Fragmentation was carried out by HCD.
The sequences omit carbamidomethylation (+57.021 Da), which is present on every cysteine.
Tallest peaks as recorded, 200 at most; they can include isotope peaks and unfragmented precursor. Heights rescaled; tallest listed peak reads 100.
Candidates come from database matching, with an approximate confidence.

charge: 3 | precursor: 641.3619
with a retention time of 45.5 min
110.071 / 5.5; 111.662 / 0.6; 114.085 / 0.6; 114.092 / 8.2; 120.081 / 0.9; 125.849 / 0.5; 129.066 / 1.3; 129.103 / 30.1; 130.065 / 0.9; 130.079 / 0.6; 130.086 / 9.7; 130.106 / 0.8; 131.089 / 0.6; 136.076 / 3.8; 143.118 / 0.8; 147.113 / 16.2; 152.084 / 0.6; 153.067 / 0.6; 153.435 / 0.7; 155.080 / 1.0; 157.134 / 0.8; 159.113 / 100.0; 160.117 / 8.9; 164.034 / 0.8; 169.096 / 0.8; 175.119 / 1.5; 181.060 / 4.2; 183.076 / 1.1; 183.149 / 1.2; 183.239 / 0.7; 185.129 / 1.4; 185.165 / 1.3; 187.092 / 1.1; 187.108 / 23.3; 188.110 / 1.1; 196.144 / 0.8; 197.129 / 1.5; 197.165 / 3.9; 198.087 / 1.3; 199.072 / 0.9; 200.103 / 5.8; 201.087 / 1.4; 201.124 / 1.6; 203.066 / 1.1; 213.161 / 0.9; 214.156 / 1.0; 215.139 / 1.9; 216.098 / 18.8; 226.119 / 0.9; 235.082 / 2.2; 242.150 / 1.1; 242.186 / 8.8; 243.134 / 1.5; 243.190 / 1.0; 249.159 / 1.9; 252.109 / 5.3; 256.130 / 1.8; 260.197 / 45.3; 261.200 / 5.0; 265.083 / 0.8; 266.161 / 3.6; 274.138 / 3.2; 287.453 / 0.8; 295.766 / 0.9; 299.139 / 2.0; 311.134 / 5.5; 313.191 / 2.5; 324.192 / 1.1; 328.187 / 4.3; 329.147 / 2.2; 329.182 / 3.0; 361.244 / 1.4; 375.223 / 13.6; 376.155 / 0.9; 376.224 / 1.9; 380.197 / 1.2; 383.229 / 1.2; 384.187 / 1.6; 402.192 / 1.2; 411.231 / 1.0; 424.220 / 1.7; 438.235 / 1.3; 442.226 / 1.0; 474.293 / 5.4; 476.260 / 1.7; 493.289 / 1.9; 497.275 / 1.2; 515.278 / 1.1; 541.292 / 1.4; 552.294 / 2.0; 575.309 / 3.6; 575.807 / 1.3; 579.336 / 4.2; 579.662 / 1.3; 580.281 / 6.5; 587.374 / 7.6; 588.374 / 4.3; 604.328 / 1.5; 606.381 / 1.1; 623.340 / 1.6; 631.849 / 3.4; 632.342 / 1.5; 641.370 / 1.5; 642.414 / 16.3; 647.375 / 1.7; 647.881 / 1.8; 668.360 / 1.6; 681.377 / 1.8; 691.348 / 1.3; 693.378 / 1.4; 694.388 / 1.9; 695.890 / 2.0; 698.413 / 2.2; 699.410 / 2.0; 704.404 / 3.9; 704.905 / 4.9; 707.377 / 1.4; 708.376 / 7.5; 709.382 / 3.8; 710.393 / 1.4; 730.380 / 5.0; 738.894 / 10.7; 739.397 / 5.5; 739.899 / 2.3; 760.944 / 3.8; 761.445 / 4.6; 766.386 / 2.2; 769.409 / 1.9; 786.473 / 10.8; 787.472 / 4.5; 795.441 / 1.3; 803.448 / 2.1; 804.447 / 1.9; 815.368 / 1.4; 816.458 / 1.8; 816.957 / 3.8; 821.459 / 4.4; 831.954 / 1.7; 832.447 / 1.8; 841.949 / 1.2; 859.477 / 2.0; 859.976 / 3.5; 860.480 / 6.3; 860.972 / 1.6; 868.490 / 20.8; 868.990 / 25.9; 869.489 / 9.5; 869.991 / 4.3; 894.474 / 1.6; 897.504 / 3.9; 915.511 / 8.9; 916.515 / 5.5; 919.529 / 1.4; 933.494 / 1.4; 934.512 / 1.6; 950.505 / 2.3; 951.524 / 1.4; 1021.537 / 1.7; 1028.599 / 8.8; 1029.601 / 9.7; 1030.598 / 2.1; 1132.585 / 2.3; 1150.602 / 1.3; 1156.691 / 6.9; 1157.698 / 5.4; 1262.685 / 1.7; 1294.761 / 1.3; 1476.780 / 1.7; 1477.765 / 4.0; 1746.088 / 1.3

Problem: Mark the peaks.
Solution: a2+ at 159.113; y2+ at 260.197; y1-H2O+ at 129.103; y15++ isotope at 868.990; b2+ at 187.108; y15++ at 868.490; internal-SQ at 216.098; y1+ at 147.113; y3+ at 375.223; y7+ at 786.473; y1-NH3+ at 130.086; y9+ isotope at 1029.601; y15++ 2nd isotope at 869.489; y8+ at 915.511; a2+ isotope at 160.117; y9+ at 1028.599; y2-H2O+ at 242.186; y5+ at 587.374; y10+ at 1156.691; y15-NH3++ isotope at 860.480; internal-AQ at 200.103; y8+ isotope at 916.515; internal-EAQ-H2O at 311.134; imm H at 110.071; y4+ at 474.293; y10+ isotope at 1157.698; internal-NH at 252.109; y2+ isotope at 261.200; y12++ isotope at 704.905; y13++ isotope at 761.445; y7+ isotope at 787.472; y15++ 3rd isotope at 869.991; y5+ isotope at 588.374; internal-LVD at 328.187; y12++ at 704.404; y8-H2O+ at 897.504; y13++ at 760.944; internal-HK at 266.161; y15-NH3++ at 859.976; b3+ at 274.138; internal-SQI at 329.182; y6-NH3+ at 698.413; b7+ at 766.386; internal-EAQ at 329.147; y9+ 2nd isotope at 1030.598; y12-NH3++ at 695.890; y6-NH3+ isotope at 699.410; y15-H2O++ at 859.477; internal-INHK at 493.289; internal-LE-CO at 215.139; y3+ isotope at 376.224; b3-H2O+ at 256.130; y11++ isotope at 647.881; y14-NH3++ at 816.458; b15++ at 831.954; y11++ at 647.375; b4-H2O+ at 384.187; b12++ at 668.360; b8+ at 894.474; b11++ at 604.328; internal-LE at 243.134; internal-EA at 201.087; internal-LV-CO at 185.165; internal-SQ-H2O at 198.087; b5-H2O+ at 497.275; b5+ at 515.278; internal-EA-H2O at 183.076; b2+ isotope at 188.110; internal-QI at 242.150; y2-H2O+ isotope at 243.190; internal-QI-CO at 214.156; internal-LV at 213.161; b2-H2O+ at 169.096; y1-NH3+ isotope at 131.089

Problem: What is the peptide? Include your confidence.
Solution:
- SVSQINHKLEAQLVDLK [0.99]